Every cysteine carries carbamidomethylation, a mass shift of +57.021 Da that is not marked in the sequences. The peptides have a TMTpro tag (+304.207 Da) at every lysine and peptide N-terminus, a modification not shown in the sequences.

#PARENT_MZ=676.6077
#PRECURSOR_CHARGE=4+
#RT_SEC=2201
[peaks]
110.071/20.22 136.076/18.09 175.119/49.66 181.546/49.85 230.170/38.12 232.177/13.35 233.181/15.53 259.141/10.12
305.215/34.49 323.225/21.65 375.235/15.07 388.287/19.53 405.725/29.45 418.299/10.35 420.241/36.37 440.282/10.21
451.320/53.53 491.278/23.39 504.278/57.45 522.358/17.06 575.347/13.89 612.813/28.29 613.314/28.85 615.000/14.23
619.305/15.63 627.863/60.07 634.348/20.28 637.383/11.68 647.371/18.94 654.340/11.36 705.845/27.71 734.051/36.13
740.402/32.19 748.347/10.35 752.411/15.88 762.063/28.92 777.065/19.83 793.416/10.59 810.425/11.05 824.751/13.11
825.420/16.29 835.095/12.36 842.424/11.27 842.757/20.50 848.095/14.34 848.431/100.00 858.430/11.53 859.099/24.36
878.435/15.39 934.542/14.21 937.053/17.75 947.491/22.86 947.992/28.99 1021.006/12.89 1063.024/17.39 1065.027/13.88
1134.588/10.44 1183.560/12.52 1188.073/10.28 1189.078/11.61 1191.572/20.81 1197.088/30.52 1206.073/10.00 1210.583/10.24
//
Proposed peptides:
#1 DAYRPTTDADKIEDEVTR (secure, 99%)
Formula: C103[13C]14H189N27[15N]4O41 | Matched intensity: 42% | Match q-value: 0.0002 | From protein: Microtubule-actin cross-linking factor 1, isoforms 6/7 (Macf1, Q69ZZ9) | Residues: 3028-3045 | Organism: Mus musculus | Neutral mass: 2702.402 Da | Stretches of unproven order: P5-D8, A9-D10, V16-T17
Marked peaks:
y1 +R 175.12
y3 +VT 375.24
y4 +E 504.28
y5 +D 619.31
y6 +E 748.35
y8++ +KI 647.37
y10++ +AD 740.40
y14++ 947.49
y17+++ +AYR 762.06
b1 +D 420.24
b2 +A 491.28
b3 +Y 654.34
b4++ +R 405.73
b8++ 612.81
b10++ +AD 705.85
b11+++ +K 615.00
b14+++ +IED 734.05
b15+++ +E 777.07
y2-NH3 259.14
b4-NH3 793.42
Y immonium 136.08
intact tag 305.22
b8++ isotope 613.31
y14++ isotope 947.99

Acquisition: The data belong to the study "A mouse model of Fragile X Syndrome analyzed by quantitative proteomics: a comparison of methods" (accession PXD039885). Organism: Mus musculus. Sample details: material: cerebellum; tmt mix: wild type and Fmr1 knockout. Digestion enzyme: trypsin. Mass spectrometer: Orbitrap Eclipse. Fragmentation method: HCD.